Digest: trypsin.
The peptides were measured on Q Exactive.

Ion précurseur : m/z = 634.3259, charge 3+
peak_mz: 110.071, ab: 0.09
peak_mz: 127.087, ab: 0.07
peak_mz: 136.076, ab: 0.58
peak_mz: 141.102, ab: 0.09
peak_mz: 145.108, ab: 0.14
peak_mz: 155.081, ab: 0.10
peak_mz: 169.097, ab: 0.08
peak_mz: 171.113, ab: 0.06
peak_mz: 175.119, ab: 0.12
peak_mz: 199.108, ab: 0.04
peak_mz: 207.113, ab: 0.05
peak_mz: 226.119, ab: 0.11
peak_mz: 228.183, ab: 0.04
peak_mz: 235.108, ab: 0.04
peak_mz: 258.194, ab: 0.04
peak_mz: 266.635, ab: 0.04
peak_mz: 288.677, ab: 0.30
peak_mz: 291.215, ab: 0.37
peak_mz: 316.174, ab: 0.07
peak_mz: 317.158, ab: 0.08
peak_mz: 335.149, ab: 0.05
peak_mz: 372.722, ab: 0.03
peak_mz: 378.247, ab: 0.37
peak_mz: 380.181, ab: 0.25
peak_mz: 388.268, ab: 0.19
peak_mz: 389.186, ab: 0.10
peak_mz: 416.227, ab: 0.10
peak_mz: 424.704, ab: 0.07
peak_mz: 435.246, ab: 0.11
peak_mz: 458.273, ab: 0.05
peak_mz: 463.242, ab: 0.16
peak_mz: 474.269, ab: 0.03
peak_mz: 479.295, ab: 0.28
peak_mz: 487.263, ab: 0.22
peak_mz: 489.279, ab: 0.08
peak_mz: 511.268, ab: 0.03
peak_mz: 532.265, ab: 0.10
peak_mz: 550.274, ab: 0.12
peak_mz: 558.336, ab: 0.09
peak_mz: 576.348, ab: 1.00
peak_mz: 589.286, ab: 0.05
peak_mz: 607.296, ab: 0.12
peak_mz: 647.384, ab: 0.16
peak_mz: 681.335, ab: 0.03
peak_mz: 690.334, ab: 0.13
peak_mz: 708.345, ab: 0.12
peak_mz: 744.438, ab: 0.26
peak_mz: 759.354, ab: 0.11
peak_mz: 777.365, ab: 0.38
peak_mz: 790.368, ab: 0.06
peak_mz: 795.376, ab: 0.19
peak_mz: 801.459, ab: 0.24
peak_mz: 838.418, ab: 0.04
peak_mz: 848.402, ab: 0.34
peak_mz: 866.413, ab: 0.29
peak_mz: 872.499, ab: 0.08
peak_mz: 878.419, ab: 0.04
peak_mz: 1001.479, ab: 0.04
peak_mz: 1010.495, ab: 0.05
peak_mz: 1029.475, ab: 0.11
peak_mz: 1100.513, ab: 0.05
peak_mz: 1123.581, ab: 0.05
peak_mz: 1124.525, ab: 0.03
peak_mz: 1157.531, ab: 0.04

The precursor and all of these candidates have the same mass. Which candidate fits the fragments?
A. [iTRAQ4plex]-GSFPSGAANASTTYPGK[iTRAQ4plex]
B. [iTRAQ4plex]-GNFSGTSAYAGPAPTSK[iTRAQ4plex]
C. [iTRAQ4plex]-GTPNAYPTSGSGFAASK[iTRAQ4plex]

Option B.

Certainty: 99%
Labelled peaks:
127.087: internal-GP-CO
136.076: Y immonium
141.102: internal-PA-CO
145.108: tag ion
155.081: internal-GP
169.097: internal-PA
171.113: internal-PT-CO
199.108: internal-PT
207.113: internal-FS-CO
226.119: internal-AGP
235.108: internal-FS
288.677: y4 2+
291.215: y1
316.174: b2
372.722: y6 2+
378.247: y2
435.246: a3
463.242: b3
479.295: y3
532.265: b4-H2O
550.274: b4
558.336: y4-H2O
576.348: y4
589.286: b5-H2O
607.296: b5
647.384: y5
690.334: b6-H2O
708.345: b6
744.438: y6
777.365: b7-H2O
795.376: b7
801.459: y7
838.418: a8
848.402: b8-H2O
866.413: b8
872.499: y8
1001.479: a9
1029.475: b9
1100.513: b10
1157.531: b11